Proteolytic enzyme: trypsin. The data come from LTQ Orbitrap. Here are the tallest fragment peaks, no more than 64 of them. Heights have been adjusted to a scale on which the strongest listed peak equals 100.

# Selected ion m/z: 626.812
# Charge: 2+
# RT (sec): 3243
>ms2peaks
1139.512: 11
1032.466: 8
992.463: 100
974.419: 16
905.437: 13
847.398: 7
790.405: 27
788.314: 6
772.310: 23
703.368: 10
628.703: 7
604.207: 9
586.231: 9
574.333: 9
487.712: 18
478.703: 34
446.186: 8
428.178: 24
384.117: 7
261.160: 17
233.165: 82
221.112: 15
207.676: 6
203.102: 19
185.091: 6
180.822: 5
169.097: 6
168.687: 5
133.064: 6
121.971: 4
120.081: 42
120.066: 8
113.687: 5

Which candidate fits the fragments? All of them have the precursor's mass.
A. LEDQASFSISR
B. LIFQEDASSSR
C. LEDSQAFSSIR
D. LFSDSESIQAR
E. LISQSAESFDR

Candidate D.

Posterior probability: 0.99
Peak identities:
m/z 574.333: y5
m/z 703.368: y6
m/z 790.405: y7
m/z 905.437: y8
m/z 992.463: y9
m/z 1139.512: y10
m/z 261.160: b2
m/z 233.165: a2
m/z 120.081: imm(F)